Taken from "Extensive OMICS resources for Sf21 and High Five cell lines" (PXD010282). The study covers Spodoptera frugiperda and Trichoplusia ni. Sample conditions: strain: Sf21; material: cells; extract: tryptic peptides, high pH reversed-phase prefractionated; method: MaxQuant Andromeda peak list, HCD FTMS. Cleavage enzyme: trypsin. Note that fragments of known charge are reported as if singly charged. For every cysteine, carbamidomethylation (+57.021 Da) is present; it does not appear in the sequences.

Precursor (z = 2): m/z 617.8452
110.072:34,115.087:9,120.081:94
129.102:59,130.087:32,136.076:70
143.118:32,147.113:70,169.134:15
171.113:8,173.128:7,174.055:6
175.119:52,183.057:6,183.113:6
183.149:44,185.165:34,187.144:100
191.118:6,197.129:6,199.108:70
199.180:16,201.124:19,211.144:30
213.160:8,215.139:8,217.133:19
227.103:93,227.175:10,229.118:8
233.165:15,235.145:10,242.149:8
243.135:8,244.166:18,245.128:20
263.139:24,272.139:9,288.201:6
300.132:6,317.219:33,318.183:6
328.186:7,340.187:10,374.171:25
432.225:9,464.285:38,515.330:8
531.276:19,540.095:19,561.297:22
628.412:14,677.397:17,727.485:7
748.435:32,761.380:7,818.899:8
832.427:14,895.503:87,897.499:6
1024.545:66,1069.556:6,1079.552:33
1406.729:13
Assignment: LPEFANVFGLK
Confidence: firm, 99%
Modifications: none | Matched intensity: 42% | Backbone bonds with an ion: 8 of 10 | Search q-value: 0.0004
Labelled peaks: 120.081 imm(F), 129.102 y1-H2O, 130.087 y1-NH3, 147.113 y1, 183.149 a2, 211.144 b2, 317.219 y3, 318.183 FGL internal, 340.187 b3, 374.171 PEF internal, 432.225 FANV internal, 464.285 y4, 561.297 y10++, 677.397 y6, 748.435 y7, 895.503 y8, 1024.545 y9